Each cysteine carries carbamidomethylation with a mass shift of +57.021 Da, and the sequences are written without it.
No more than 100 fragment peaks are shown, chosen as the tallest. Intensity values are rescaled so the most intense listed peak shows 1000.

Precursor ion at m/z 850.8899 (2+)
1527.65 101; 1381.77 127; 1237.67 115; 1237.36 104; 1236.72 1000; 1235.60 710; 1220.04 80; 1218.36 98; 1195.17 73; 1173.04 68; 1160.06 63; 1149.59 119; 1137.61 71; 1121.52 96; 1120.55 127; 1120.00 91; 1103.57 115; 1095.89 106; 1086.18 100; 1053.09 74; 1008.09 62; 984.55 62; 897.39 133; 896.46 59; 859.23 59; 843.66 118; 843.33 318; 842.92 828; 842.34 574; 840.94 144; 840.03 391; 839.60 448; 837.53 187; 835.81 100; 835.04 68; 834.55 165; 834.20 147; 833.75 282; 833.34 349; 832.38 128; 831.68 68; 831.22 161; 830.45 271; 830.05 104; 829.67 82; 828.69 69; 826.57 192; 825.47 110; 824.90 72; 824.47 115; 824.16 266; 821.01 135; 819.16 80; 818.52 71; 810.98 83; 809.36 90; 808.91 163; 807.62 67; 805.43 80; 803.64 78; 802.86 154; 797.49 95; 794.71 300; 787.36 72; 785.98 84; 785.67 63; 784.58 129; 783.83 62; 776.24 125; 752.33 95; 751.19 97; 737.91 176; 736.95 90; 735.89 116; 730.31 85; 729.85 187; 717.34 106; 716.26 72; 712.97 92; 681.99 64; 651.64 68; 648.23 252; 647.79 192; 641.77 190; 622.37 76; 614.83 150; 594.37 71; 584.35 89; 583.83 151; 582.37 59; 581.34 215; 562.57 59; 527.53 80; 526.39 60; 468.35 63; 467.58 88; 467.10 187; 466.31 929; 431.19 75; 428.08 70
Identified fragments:
ion	m/z
y3+ +YQR	466.31
y4+ +D	581.34
y6+ +WE	896.46
b6+	805.43
b8+ +WE	1120.55
b9+ +D	1235.60
b6-H2O+	787.36
b8-NH3+	1103.57
parent-H2O++	842.34
y4+ isotope	582.37
b8+ isotope	1121.52
Plausible peptides:
#1 NYEELRWEDYQR | 90%
Mods: none
Calculated mass: 1699.7590 Da
Error: +3.6 ppm
Matched intensity: 19%
Bonds covered: 3 of 11
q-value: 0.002
Precursor neutral mass: 1699.765 Da
Order not shown by the fragments: N1-R6, W7-E8, Y10-R12

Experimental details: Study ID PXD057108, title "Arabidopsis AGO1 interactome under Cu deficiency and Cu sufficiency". The sample was taken from Arabidopsis thaliana. Sample details: strain: Col-0; material: seedlings; time: 12 days growth; extract: Strep-Tactin affinity purification of TST-AGO1 complexes. Cleavage enzyme: trypsin. Data were collected with CID fragmentation on Orbitrap Fusion. Fragments were measured at unit resolution, so match them within 0.5 m/z.